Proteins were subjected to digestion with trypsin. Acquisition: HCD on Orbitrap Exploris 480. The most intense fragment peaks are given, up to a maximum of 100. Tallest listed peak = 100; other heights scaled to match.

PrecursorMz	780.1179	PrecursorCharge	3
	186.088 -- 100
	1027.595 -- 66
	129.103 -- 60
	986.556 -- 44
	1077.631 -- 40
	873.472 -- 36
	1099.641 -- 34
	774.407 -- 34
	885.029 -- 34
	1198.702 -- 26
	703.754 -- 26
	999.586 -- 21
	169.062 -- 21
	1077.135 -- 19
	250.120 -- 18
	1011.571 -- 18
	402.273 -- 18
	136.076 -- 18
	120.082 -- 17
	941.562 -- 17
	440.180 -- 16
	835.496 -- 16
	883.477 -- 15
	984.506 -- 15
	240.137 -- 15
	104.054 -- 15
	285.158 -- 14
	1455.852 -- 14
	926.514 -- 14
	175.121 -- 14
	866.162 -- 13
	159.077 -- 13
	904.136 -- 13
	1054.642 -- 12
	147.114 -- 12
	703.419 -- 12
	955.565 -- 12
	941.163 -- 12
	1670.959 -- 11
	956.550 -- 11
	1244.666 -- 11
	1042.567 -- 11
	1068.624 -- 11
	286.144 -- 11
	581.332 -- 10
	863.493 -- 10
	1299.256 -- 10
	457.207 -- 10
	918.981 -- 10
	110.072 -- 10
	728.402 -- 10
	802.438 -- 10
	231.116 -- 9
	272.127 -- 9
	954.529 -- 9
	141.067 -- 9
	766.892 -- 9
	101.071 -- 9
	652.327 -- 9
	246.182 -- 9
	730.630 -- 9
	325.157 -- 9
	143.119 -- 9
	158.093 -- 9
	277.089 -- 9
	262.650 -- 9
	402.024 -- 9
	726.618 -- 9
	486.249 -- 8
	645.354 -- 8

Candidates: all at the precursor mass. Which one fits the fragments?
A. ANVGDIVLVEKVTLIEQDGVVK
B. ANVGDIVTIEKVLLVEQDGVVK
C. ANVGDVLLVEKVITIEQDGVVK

Option: B; peptide: ANVGDIVTIEKVLLVEQDGVVK. Count of matched b and y ions: 13 for A, 18 for B and 12 for C.

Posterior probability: 99%
Peaks accounted for: 186.088 b2, 1027.595 y19(2+), 129.103 y1-H2O, 986.556 y9, 1077.631 y20(2+)+i, 873.472 y8, 1099.641 y10, 774.407 y7, 885.029 y16(2+), 1198.702 y11, 169.062 b2-NH3, 1077.135 y20(2+), 402.273 y4, 941.562 y17(2+), 440.180 b5-NH3, 835.496 y15(2+), 285.158 b3, 1455.852 y13, 147.114 y1, 1068.624 y20-NH3(2+), 457.207 b5, 272.127 internal-VGD, 101.071 Imm-Q, 652.327 b7-NH3, 246.182 y2, 325.157 b4-NH3, 158.093 a2, 645.354 y6